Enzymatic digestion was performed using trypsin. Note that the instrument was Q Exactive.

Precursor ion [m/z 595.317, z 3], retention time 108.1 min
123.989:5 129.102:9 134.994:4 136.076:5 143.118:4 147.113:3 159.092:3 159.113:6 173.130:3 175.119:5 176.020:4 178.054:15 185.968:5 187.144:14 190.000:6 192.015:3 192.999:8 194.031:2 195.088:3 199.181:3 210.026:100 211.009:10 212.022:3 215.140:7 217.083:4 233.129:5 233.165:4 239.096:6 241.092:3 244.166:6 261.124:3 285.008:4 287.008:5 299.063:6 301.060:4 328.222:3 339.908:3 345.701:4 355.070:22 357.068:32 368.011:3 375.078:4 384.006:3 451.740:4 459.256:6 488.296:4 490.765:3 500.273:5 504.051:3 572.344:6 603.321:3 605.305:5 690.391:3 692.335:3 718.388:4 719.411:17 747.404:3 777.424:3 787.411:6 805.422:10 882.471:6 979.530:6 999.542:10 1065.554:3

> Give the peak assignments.
129.102	y1-H2O
136.076	Imm-Y
147.113	y1
244.166	y2
451.740	b8^2
459.256	y4
572.344	y5
605.305	b5
690.391	a6
718.388	b6
719.411	y6
777.424	a7
787.411	b7-H2O
805.422	b7
882.471	y7
979.530	y8

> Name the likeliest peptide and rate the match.
IDRGYISPYFITNPK (confident, 99%)

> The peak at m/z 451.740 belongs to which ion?
m/z 451.740 is labelled b8^2, which refers to the first 8 residues (IDRGYISP), charge 2+.

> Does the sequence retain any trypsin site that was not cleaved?
The chain stayed uncut after R3, which makes 1.